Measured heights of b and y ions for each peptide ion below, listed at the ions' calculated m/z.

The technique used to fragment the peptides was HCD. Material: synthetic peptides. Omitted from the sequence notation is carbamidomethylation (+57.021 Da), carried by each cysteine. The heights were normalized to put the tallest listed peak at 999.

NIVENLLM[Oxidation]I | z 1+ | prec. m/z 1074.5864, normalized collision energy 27
productMz=943.49, y=160, ion=b8
productMz=796.46, y=330, ion=b7
productMz=683.37, y=999, ion=b6
productMz=570.29, y=270, ion=b5
productMz=456.25, y=260, ion=b4
productMz=392.22, y=110, ion=y3
productMz=327.20, y=220, ion=b3
productMz=279.14, y=270, ion=y2
productMz=228.13, y=150, ion=b2

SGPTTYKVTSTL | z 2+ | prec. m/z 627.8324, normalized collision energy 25
productMz=1123.56, y=100, ion=b11
productMz=1110.60, y=30, ion=y10
productMz=1022.52, y=220, ion=b10
productMz=1013.55, y=150, ion=y9
productMz=935.48, y=290, ion=b9
productMz=912.50, y=310, ion=y8
productMz=834.44, y=210, ion=b8
productMz=811.46, y=380, ion=y7
productMz=735.37, y=40, ion=b7
productMz=648.39, y=180, ion=y6
productMz=607.27, y=90, ion=b6
productMz=584.32, y=70, ion=y11^2+
productMz=562.29, y=70, ion=b11^2+
productMz=555.81, y=999, ion=y10^2+
productMz=520.30, y=40, ion=y5
productMz=507.28, y=20, ion=y9^2+
productMz=468.25, y=60, ion=b9^2+
productMz=444.21, y=120, ion=b5
productMz=421.23, y=60, ion=y4
productMz=343.16, y=140, ion=b4
productMz=320.18, y=110, ion=y3
productMz=242.11, y=60, ion=b3
productMz=233.15, y=549, ion=y2
productMz=145.06, y=50, ion=b2
productMz=132.10, y=240, ion=y1

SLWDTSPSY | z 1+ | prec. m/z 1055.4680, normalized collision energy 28
productMz=855.35, y=60, ion=y7
productMz=690.31, y=180, ion=b6
productMz=669.27, y=20, ion=y6
productMz=603.28, y=140, ion=b5
productMz=554.25, y=30, ion=y5
productMz=502.23, y=160, ion=b4
productMz=453.20, y=320, ion=y4
productMz=387.20, y=90, ion=b3
productMz=366.17, y=999, ion=y3
productMz=269.11, y=100, ion=y2
productMz=201.12, y=80, ion=b2

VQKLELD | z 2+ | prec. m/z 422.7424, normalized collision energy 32
productMz=745.41, y=440, ion=y6
productMz=617.35, y=999, ion=y5
productMz=598.36, y=490, ion=b5
productMz=489.26, y=70, ion=y4
productMz=469.31, y=250, ion=b4
productMz=376.17, y=70, ion=y3
productMz=356.22, y=190, ion=b6^2+
productMz=299.68, y=50, ion=b5^2+
productMz=247.13, y=430, ion=y2
productMz=228.13, y=559, ion=b2
productMz=134.04, y=709, ion=y1

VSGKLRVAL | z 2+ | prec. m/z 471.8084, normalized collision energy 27
productMz=843.54, y=160, ion=y8
productMz=811.51, y=20, ion=b8
productMz=756.51, y=280, ion=y7
productMz=740.48, y=20, ion=b7
productMz=699.49, y=30, ion=y6
productMz=641.41, y=20, ion=b6
productMz=571.39, y=220, ion=y5
productMz=485.31, y=20, ion=b5
productMz=458.31, y=70, ion=y4
productMz=422.27, y=999, ion=y8^2+
productMz=406.26, y=190, ion=b8^2+
productMz=378.76, y=300, ion=y7^2+
productMz=372.22, y=20, ion=b4
productMz=370.74, y=40, ion=b7^2+
productMz=350.25, y=40, ion=y6^2+
productMz=321.21, y=30, ion=b6^2+
productMz=203.14, y=20, ion=y2
productMz=187.11, y=120, ion=b2
productMz=132.10, y=30, ion=y1

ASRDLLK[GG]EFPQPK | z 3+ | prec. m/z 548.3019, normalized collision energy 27
productMz=1174.62, y=40, ion=b9
productMz=1027.55, y=60, ion=b8
productMz=987.53, y=170, ion=y7
productMz=898.51, y=60, ion=b7
productMz=786.43, y=50, ion=y12^2+
productMz=748.90, y=30, ion=b12^2+
productMz=745.39, y=829, ion=y6
productMz=742.91, y=40, ion=y11^2+
productMz=700.37, y=200, ion=b11^2+
productMz=656.37, y=999, ion=b6
productMz=636.34, y=40, ion=b10^2+
productMz=616.35, y=629, ion=y5
productMz=607.35, y=40, ion=y9^2+
productMz=587.81, y=250, ion=b9^2+
productMz=550.81, y=80, ion=y8^2+
productMz=543.29, y=350, ion=b5
productMz=514.28, y=270, ion=b8^2+
productMz=494.27, y=420, ion=y7^2+
productMz=469.28, y=909, ion=y4
productMz=449.76, y=440, ion=b7^2+
productMz=430.20, y=140, ion=b4
productMz=372.22, y=30, ion=y3
productMz=328.69, y=10, ion=b6^2+
productMz=308.68, y=30, ion=y5^2+
productMz=272.15, y=20, ion=b5^2+
productMz=244.17, y=509, ion=y2
productMz=235.14, y=20, ion=y4^2+
productMz=159.08, y=20, ion=b2
productMz=147.11, y=50, ion=y1